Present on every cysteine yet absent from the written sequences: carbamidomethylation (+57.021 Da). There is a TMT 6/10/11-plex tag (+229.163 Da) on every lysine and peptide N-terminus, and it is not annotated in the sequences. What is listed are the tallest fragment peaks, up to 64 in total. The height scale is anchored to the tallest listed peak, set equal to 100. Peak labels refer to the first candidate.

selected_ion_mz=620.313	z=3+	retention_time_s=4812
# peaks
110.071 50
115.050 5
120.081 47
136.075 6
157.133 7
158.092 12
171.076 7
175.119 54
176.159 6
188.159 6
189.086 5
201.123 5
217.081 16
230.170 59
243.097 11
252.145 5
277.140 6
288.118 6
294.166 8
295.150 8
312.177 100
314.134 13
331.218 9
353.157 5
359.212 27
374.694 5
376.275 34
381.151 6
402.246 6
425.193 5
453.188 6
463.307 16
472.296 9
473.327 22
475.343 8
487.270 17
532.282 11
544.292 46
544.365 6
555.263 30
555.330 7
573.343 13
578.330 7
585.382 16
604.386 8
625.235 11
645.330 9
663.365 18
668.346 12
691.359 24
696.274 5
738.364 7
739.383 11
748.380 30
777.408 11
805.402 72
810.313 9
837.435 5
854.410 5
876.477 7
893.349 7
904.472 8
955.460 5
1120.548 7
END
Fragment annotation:
mz,ion
110.071,immonium H
115.050,internal GG
120.081,immonium F
158.092,y(1)-NH3
175.119,y(1)
189.086,internal TD-CO
201.123,internal VT
217.081,internal TD
230.170,whole tag
288.118,internal TDA
294.166,y(2)-H2O
295.150,y(2)-NH3
312.177,y(2)
331.218,a(1)
359.212,b(1)
381.151,internal GADH
487.270,b(2)
544.292,b(3)
555.263,y(5)
663.365,a(4)
668.346,y(6)
691.359,b(4)
739.383,y(7)
748.380,b(5)
777.408,a(6)
805.402,b(6)
854.410,y(8)
876.477,a(7)
904.472,b(7)
955.460,y(9)
1120.548,b(9)
Rank 1: EQGFGGVTDAIGADHR [99%]
Calculated mass: 1857.9172 Da | Explained intensity: 70% | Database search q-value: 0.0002 | From protein: Dihydroorotate dehydrogenase (quinone), mitochondrial (DHODH, Q02127) | Protein positions: 379-394 | Species: Homo sapiens | Order taken from the database: G12-D14

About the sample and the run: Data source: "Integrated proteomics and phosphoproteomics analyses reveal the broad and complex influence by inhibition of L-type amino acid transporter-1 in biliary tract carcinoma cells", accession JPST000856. Organism(s): Homo sapiens. Conditions of this sample: strain: KKU-213; material: biliary tract cancer cells; extract: whole proteome. The peptides result from digestion with trypsin. Instrument = Q Exactive.